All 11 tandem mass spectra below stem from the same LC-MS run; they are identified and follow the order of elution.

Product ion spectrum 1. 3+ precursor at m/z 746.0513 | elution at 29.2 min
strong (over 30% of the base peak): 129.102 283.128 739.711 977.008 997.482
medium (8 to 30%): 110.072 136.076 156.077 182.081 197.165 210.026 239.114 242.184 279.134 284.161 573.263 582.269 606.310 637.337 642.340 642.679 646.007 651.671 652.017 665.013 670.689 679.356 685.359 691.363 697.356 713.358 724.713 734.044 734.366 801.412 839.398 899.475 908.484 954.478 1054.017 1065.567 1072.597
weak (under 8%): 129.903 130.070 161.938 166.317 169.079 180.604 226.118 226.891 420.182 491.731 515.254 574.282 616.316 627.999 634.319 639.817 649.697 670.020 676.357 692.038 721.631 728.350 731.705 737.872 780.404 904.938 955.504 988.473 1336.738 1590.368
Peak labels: y(1) +Y at 182.081, y(2) +T at 283.128, y(3) +H at 420.182, y(5) +IT at 634.319, y(9)²⁺ at 582.269, y(14)²⁺ at 839.398, y(17)²⁺ +STK at 997.482, y(18)²⁺ +I at 1054.017, b(2) +KI at 242.184, b(10) at 1072.597, b(14)²⁺ at 801.412, b(16)²⁺ +IT at 908.484, b(17)²⁺ +H at 977.008, y(5)-H2O at 616.316, y(9)-H2O²⁺ at 573.263, y(17)-H2O²⁺ at 988.473, b(16)-H2O²⁺ at 899.475, p-H2O³⁺ at 739.711, internal TH at 239.114, imm. H at 110.072, imm. Y at 136.076
Proposed peptide: KISTKSVGRDEREDITHTY picked at isotope +1
Est. probability: 0.90

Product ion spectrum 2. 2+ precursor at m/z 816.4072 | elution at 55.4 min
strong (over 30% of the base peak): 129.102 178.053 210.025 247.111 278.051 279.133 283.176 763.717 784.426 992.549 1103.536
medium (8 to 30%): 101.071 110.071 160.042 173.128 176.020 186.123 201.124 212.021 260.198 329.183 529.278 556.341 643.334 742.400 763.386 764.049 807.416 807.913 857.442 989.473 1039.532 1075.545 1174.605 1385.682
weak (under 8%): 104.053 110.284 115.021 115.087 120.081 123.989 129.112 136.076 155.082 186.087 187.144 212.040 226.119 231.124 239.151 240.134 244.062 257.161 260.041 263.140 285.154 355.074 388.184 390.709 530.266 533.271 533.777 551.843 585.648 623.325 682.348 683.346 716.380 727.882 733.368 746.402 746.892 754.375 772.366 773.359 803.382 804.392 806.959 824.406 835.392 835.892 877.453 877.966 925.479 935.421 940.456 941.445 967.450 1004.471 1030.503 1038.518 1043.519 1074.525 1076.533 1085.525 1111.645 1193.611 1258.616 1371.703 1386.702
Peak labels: y(2) +PM at 247.111, y(5) +PGK at 529.278, y(9) at 989.473, b(4) at 388.184, b(6) +AA at 530.266, b(7) +I at 643.334, b(8) +V at 742.400, b(9) +D at 857.442, b(10) +M[+15.9949] at 1004.471, b(11) +V at 1103.536, b(14) +PGK at 1385.682, y(9)-CH4SO at 925.479, b(11)-CH4SO at 1039.532, b(11)-H2O at 1085.525, b(13)-CH4SO at 1193.611, b(15)-NH3²⁺ at 733.368, a(11) at 1075.545, p-H2O²⁺ at 807.416, p-NH3²⁺ at 807.913, imm. M at 104.053
Proposed peptide: KSGDAAIVDM[+15.9949]VPGKPM
Est. probability: 0.99

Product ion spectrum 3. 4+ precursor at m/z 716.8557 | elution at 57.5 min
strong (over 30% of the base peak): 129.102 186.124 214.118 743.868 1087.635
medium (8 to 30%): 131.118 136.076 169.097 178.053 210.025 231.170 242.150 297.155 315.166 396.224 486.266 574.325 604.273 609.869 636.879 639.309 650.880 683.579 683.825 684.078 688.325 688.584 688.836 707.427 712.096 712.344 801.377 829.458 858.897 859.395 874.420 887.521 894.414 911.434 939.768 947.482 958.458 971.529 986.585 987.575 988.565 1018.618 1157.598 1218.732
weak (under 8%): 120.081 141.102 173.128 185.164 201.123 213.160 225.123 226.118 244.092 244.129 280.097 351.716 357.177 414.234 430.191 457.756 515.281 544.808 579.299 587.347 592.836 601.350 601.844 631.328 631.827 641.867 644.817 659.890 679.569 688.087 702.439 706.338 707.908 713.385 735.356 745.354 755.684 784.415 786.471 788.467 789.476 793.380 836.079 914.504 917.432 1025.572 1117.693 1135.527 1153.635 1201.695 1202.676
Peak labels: y(5) at 574.325, y(6)²⁺ +K at 351.716, y(8) +PD at 914.504, y(8)²⁺ at 457.756, y(9) +G at 971.529, y(9)²⁺ at 486.266, y(11) +GE at 1157.598, y(11)²⁺ at 579.299, y(12)²⁺ +M at 644.817, y(14)²⁺ +PT at 743.868, y(15)²⁺ +D at 801.377, y(16)²⁺ +D at 858.897, y(17)²⁺ +A at 894.414, y(18)²⁺ +K at 958.458, y(18)³⁺ at 639.309, y(21)³⁺ +DAY at 755.684, y(22)³⁺ +L at 793.380, y(23)³⁺ +K at 836.079, y(24)³⁺ +D at 874.420, y(25)⁴⁺ +Q at 688.087, b(2) +IQ at 242.150, b(3) +D at 357.177, b(6) +KLD at 713.385, b(7) +A at 784.415, b(8) +Y at 947.482, b(11)²⁺ +KAD at 631.328, b(12)²⁺ +D at 688.836, y(14)-NH3²⁺ at 735.356, b(2)-NH3 at 225.123, p-NH3⁴⁺ at 712.096, internal GEG at 244.092, internal KAD at 315.166, internal KADD at 430.191, imm. Y at 136.076, b(11)²⁺ 13C at 631.827, p-NH3⁴⁺ 13C at 712.344, y(16)²⁺ 13C at 859.395
Proposed peptide: IQDKLDAYKADDPTMGEGPDKARSQL picked at isotope +2
Est. probability: 0.99

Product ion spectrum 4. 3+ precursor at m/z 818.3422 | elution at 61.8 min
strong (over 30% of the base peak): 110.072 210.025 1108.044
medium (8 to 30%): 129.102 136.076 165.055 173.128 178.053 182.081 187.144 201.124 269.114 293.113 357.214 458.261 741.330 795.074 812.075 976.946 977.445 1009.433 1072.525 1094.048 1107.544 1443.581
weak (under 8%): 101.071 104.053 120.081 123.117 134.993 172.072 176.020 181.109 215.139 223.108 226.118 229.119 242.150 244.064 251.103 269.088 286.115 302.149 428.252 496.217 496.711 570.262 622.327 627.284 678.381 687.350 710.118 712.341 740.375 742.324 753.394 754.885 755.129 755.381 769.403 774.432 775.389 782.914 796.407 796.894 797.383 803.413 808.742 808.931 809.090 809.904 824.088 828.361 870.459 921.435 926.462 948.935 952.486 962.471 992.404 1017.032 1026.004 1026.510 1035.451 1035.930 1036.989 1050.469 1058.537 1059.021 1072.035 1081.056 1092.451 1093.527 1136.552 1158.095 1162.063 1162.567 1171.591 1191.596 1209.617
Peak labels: y(1) +Y at 182.081, y(2) +S at 269.114, y(9) at 1009.433, b(2) +NG at 172.072, b(3) +N at 286.115, b(9) at 1050.469, b(12) +YDD at 1443.581, b(19)²⁺ at 1092.451, y(2)-H2O at 251.103, y(9)-NH3 at 992.404, y(9)-H2O²⁺ at 496.217, y(9)-NH3²⁺ at 496.711, b(3)-NH3 at 269.088, imm. F at 120.081, imm. Y at 136.076
Proposed peptide: NGNC[+57.0215]SLEKFYDDPRSNDGNSY picked at isotope +1
Est. probability: 0.90

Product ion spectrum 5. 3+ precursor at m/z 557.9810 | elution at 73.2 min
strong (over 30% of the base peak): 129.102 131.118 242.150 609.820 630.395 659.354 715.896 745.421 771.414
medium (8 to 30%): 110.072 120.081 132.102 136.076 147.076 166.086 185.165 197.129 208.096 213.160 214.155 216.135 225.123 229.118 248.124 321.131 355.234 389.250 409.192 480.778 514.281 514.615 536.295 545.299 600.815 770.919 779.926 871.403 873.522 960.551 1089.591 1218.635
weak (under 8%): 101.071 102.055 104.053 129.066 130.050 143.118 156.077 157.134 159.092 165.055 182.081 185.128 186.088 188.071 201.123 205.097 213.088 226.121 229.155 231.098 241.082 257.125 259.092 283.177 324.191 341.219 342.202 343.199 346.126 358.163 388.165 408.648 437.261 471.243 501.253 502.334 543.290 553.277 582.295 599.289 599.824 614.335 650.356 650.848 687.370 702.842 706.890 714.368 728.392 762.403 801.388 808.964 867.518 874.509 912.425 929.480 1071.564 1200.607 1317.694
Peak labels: y(1) +L at 132.102, y(3) +RT at 389.250, y(4) +I at 502.334, y(6) +AG at 630.395, y(7) +D at 745.421, y(8) +K at 873.522, y(8)²⁺ at 437.261, y(9) +S at 960.551, y(9)²⁺ at 480.778, y(10) +E at 1089.591, y(10)²⁺ at 545.299, y(11) +E at 1218.635, y(11)²⁺ at 609.820, y(12) +V at 1317.694, y(12)²⁺ at 659.354, y(13)²⁺ +L at 715.896, y(14)²⁺ +Q at 779.926, b(2) +LQ at 242.150, b(3) +L at 355.234, b(14)²⁺ at 770.919, y(7)-NH3 at 728.392, y(10)-H2O²⁺ at 536.295, y(11)-H2O²⁺ at 600.815, y(13)-H2O²⁺ at 706.890, y(14)-NH3²⁺ at 771.414, b(2)-NH3 at 225.123, b(14)-NH3²⁺ at 762.403, a(2) at 214.155, internal AG at 129.066, internal LV-CO at 185.165, internal VE-CO at 201.123, internal LV at 213.160, internal SK at 216.135, internal VE at 229.118, internal EE-CO at 231.098, internal EE-H2O at 241.082, internal EE at 259.092, internal LVE-H2O at 324.191, internal QLV at 341.219, internal LVE at 342.202, internal EES at 346.126, internal VEE at 358.163, internal LVEE at 471.243, imm. Q at 101.071, imm. E at 102.055
Proposed peptide: LQLVEESKDAGIRTL
Est. probability: 0.99

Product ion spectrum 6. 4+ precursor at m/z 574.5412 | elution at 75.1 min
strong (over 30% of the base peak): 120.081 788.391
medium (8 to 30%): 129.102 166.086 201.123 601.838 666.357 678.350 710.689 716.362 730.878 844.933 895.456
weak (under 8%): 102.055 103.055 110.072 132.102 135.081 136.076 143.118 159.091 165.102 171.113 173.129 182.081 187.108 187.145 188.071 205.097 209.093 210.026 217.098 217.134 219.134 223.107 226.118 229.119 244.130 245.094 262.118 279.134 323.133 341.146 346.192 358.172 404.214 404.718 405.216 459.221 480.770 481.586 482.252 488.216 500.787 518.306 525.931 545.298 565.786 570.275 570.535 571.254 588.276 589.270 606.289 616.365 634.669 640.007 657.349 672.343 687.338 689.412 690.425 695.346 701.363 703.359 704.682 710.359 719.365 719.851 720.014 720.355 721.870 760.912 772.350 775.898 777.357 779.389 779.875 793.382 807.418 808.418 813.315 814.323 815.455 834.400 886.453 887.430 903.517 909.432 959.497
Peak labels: y(1) +W at 205.097, y(3) +VT at 405.216, y(5) +KR at 689.412, y(7)²⁺ +RD at 480.770, y(8)²⁺ +E at 545.298, y(9)²⁺ +L at 601.838, y(10)²⁺ +E at 666.357, y(11)²⁺ +E at 730.878, y(12)²⁺ +D at 788.391, y(12)³⁺ at 525.931, y(13)²⁺ +I at 844.933, y(14)²⁺ +T at 895.456, y(15)²⁺ +K at 959.497, y(15)³⁺ at 640.007, y(16)³⁺ +D at 678.350, y(17)³⁺ +N at 716.362, b(2) +FN at 262.118, b(5) +DKT at 606.289, b(7) +ID at 834.400, y(10)-H2O²⁺ at 657.349, y(11)-H2O²⁺ at 721.870, y(12)-H2O²⁺ at 779.389, y(12)-NH3²⁺ at 779.875, y(14)-H2O²⁺ at 886.453, b(2)-NH3 at 245.094, b(4)-NH3 at 488.216, b(5)-H2O at 588.276, b(6)-H2O at 701.363, internal VT-CO at 173.129, internal VT at 201.123, internal ID at 229.119, internal DK at 244.130, internal NDK at 358.172, internal NDKT at 459.221, imm. E at 102.055, imm. F at 120.081, imm. W at 159.091
Proposed peptide: FNDKTIDEELERDKRVTW picked at isotope +1
Est. probability: 0.99

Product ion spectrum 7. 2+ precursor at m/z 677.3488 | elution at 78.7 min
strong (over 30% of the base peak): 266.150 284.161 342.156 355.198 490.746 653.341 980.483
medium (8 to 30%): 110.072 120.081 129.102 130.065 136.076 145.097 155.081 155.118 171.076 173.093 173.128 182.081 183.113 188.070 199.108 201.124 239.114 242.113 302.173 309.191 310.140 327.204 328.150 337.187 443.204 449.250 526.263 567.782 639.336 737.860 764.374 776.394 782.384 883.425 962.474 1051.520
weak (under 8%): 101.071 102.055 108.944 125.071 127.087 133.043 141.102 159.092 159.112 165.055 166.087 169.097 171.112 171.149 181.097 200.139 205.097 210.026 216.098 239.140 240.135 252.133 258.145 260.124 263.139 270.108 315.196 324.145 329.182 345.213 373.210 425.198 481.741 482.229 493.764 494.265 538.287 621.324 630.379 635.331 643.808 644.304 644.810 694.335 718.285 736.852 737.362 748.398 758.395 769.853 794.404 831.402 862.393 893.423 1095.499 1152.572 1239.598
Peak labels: y(1) +W at 205.097, y(2) +H at 342.156, y(3) +T at 443.204, y(5) +PL at 653.341, y(6) +E at 782.384, y(7) +T at 883.425, y(8) +P at 980.483, y(8)²⁺ at 490.746, y(9) +A at 1051.520, y(9)²⁺ at 526.263, y(10) +T at 1152.572, y(11) +S at 1239.598, b(2) +LS at 201.124, b(3) +T at 302.173, b(4) +A at 373.210, y(2)-H2O at 324.145, y(3)-H2O at 425.198, y(5)-H2O at 635.331, y(6)-H2O at 764.374, y(8)-H2O at 962.474, y(8)-H2O²⁺ at 481.741, y(10)-H2O²⁺ at 567.782, b(2)-H2O at 183.113, b(3)-H2O at 284.161, b(4)-H2O at 355.198, a(2) at 173.128, a(4) at 345.213, internal AP-CO at 141.102, internal TA-CO at 145.097, internal TA-H2O at 155.081, internal AP at 169.097, internal PT-CO at 171.112, internal TA at 173.093, internal PT-H2O at 181.097, internal PT at 199.108, internal TH at 239.114, internal STA-H2O at 242.113, internal STA at 260.124, internal PTE-H2O at 310.140, internal PTE at 328.150, internal PLTH at 449.250, internal PTEPL at 538.287, internal PTEPLT at 639.336, imm. E at 102.055, imm. H at 110.072, imm. W at 159.092
Proposed peptide: LSTAPTEPLTHW picked at isotope +1
Est. probability: 0.99

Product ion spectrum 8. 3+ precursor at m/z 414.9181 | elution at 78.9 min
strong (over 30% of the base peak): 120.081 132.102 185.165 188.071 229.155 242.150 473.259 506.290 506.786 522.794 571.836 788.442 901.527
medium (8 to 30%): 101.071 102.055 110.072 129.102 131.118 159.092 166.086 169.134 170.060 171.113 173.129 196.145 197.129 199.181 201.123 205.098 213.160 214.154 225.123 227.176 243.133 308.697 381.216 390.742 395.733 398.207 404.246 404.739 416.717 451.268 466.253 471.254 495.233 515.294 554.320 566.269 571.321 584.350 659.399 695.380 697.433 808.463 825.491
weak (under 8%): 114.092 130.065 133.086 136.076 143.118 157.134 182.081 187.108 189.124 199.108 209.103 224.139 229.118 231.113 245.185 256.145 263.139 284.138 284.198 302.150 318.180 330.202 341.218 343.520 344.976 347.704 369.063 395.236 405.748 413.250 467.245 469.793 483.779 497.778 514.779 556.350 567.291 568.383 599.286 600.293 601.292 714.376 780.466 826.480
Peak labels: y(1) +W at 205.098, y(2) +L at 318.180, y(5) +GRK at 659.399, y(5)²⁺ at 330.202, y(6) +E at 788.442, y(7) +L at 901.527, y(7)²⁺ at 451.268, y(8)²⁺ +Q at 515.294, y(9)²⁺ +L at 571.836, b(2) +VL at 213.160, b(3) +Q at 341.218, y(8)-H2O²⁺ at 506.290, y(8)-NH3²⁺ at 506.786, a(2) at 185.165, imm. Q at 101.071, imm. E at 102.055, imm. W at 159.092
Proposed peptide: VLQLEGRKLW picked at isotope +1
Est. probability: 0.99

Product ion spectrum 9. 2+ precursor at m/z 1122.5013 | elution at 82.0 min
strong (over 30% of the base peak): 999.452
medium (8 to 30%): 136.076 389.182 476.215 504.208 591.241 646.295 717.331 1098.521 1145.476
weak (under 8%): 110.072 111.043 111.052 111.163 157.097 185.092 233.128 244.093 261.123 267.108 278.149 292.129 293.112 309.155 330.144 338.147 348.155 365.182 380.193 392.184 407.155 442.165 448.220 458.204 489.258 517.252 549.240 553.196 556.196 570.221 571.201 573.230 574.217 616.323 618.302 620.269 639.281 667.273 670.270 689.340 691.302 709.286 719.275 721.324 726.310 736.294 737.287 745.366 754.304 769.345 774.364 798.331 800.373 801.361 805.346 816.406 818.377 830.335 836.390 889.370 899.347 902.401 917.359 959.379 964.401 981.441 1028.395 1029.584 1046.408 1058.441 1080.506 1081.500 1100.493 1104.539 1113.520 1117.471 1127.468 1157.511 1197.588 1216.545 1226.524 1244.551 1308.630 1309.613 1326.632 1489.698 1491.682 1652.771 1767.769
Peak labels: y(5) at 620.269, y(6) +A at 691.302, y(7) +N at 805.346, y(8) +P at 902.401, y(9) +P at 999.452, y(10) +V at 1098.521, y(11) +V at 1197.588, y(12) +E at 1326.632, y(13) +Y at 1489.698, y(14) +Y at 1652.771, y(15) +D at 1767.769, b(2) +SP at 185.092, b(3) +Y at 348.155, b(4) +Q at 476.215, b(5) +D at 591.241, b(6) +Y at 754.304, b(7) +Y at 917.359, b(8) +E at 1046.408, b(9) +V at 1145.476, b(10) +V at 1244.551, y(9)-H2O at 981.441, y(10)-H2O at 1080.506, y(10)-NH3 at 1081.500, y(12)-H2O at 1308.630, y(12)-NH3 at 1309.613, y(14)-NH3²⁺ at 818.377, b(3)-H2O at 330.144, b(4)-H2O at 458.204, b(5)-H2O at 573.230, b(5)-NH3 at 574.217, b(6)-H2O at 736.294, b(7)-H2O at 899.347, b(8)-H2O at 1028.395, b(9)-H2O at 1127.468, b(10)-H2O at 1226.524, a(2) at 157.097, a(4) at 448.220, a(6) at 726.310, a(7) at 889.370, a(10) at 1216.545, internal PY-CO at 233.128, internal QD at 244.093, internal PY at 261.123, internal HE at 267.108, internal YQ at 292.129, internal YE at 293.112, internal PPN at 309.155, internal AHE at 338.147, internal PPNA at 380.193, internal PYQ at 389.182, internal YEV at 392.184, internal YQD at 407.155, internal PYQD at 504.208, internal PPNAH at 517.252, internal PNAHE at 549.240, internal YQDY at 570.221, internal DYYE at 571.201, internal PPNAHE at 646.295, internal PYQDY at 667.273, internal PYQDYY at 830.335, imm. H at 110.072, imm. Y at 136.076
Proposed peptide: SPYQDYYEVVPPNAHEATY picked at isotope +1
Est. probability: 0.99

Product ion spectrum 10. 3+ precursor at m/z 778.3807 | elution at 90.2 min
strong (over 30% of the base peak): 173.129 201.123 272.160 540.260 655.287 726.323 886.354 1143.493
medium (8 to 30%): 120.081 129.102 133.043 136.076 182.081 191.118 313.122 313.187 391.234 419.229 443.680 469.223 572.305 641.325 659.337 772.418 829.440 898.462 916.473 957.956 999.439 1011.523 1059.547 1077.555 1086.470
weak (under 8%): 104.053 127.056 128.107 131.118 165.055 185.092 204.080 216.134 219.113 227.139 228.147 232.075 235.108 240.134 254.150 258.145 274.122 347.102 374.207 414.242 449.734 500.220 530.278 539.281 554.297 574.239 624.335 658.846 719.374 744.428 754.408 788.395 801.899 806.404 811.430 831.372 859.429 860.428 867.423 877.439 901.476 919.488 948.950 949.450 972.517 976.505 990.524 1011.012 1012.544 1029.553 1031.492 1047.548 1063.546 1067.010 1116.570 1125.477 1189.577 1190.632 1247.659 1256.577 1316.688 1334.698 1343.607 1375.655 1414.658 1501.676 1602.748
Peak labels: y(1) +Y at 182.081, y(2) +M at 313.122, y(3) +R at 469.223, y(4) +A at 540.260, y(5) +D at 655.287, y(6) +A at 726.323, y(7) +C[+57.0215] at 886.354, y(7)²⁺ at 443.680, y(8) +L at 999.439, y(8)²⁺ at 500.220, y(9) +S at 1086.470, y(10) +G at 1143.493, y(11) +I at 1256.577, y(12) +S at 1343.607, y(13) +A at 1414.658, y(14) +S at 1501.676, y(18)²⁺ at 957.956, y(19)²⁺ +F at 1031.492, y(20)²⁺ +A at 1067.010, b(2) +SI at 201.123, b(3) +A at 272.160, b(4) +F at 419.229, b(9) at 919.488, b(10) +A at 990.524, b(11) +S at 1077.555, b(11)²⁺ at 539.281, b(12) +I at 1190.632, b(13) +G at 1247.659, b(13)²⁺ at 624.335, b(14) +S at 1334.698, b(20)²⁺ at 1011.012, y(10)-H2O at 1125.477, y(18)-H2O²⁺ at 948.950, y(18)-NH3²⁺ at 949.450, b(3)-H2O at 254.150, b(9)-H2O at 901.476, b(10)-H2O at 972.517, b(11)-H2O at 1059.547, b(11)-H2O²⁺ at 530.278, b(14)-H2O at 1316.688, b(14)-H2O²⁺ at 658.846, b(14)-NH3²⁺ at 659.337, a(2) at 173.129, a(4) at 391.234, internal PS at 185.092, internal AF-CO at 191.118, internal C[+57.0215]A-CO at 204.080, internal SK at 216.134, internal AF at 219.113, internal AR at 228.147, internal C[+57.0215]A at 232.075, internal SIG-H2O at 240.134, internal SIG at 258.145, internal LC[+57.0215] at 274.122, internal PSK at 313.187, internal C[+57.0215]AD at 347.102, internal PSKTSA at 572.305, imm. M at 104.053, imm. F at 120.081, imm. C(cam) at 133.043, imm. Y at 136.076, b(20)²⁺ 13C at 1011.523
Proposed peptide: SIAFPSKTSASIGSLC[+57.0215]ADARMY
Est. probability: 0.99

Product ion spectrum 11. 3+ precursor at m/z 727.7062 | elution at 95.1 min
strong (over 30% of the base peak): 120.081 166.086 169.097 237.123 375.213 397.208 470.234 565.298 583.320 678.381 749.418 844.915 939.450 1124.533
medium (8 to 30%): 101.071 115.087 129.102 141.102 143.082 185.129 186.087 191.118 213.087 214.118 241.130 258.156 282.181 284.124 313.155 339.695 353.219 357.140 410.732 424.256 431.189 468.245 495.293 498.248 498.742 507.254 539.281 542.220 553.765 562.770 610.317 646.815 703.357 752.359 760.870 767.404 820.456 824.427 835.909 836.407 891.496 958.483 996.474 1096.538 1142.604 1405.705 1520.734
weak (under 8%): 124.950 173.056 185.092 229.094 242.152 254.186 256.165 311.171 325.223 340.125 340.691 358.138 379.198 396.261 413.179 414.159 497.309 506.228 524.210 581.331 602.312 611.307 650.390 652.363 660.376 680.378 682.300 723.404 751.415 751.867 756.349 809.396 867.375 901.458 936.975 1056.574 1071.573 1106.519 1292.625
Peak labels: y(1) +F at 166.086, y(2) +A at 237.123, y(4) +AA at 379.198, y(7) +PAI at 660.376, y(11) at 1056.574, b(2) +TR at 258.156, b(4) +PD at 470.234, b(5) +L at 583.320, b(6) +P at 680.378, b(6)²⁺ at 340.691, b(7) +S at 767.404, b(8) +G at 824.427, b(9) +D at 939.450, b(10) +G at 996.474, b(10)²⁺ at 498.742, b(11) +Q at 1124.533, b(11)²⁺ at 562.770, b(13) +PA at 1292.625, b(13)²⁺ at 646.815, b(14) +L at 1405.705, b(14)²⁺ at 703.357, b(15) +D at 1520.734, b(15)²⁺ at 760.870, b(16)²⁺ +P at 809.396, b(17)²⁺ +A at 844.915, b(18)²⁺ +I at 901.458, b(19)²⁺ +A at 936.975, b(2)-NH3 at 241.130, b(11)-H2O at 1106.519, b(11)-H2O²⁺ at 553.765, b(15)-H2O²⁺ at 751.867, b(15)-NH3²⁺ at 752.359, b(17)-H2O²⁺ at 835.909, b(17)-NH3²⁺ at 836.407, a(11) at 1096.538, internal AA-CO at 115.087, internal PA-CO at 141.102, internal AA at 143.082, internal PA at 169.097, internal GD at 173.056, internal PS at 185.092, internal AL at 185.129, internal GQ at 186.087, internal PD at 213.087, internal AAA at 214.118, internal AIA at 256.165, internal PAL at 282.181, internal DPA at 284.124, internal PAIA at 353.219, internal PSGD at 357.140, internal GDGQ at 358.138, internal PALD at 397.208, internal PSGDG at 414.159, internal PAIAA at 424.256, internal PAIAAA at 495.293, internal PSGDGQ at 542.220, internal PALDPA at 565.298, imm. Q at 101.071, imm. F at 120.081
Proposed peptide: TRPDLPSGDGQPALDPAIAAAF picked at isotope +1
Est. probability: 0.99

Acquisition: Sampled organism(s): Homo sapiens. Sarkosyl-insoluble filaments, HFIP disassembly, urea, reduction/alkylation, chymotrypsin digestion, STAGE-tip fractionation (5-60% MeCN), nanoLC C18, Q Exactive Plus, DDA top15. Conditions of this sample: material: prefrontal cortex, sarkosyl-insoluble filament extract; clinical group: FTLD-TDP type C; extract: sarkosyl-insoluble, chymotrypsin digest; fraction: 3. Peptides were produced with chymotrypsin as the protease. Fragmentation: HCD; instrument: Q Exactive Plus.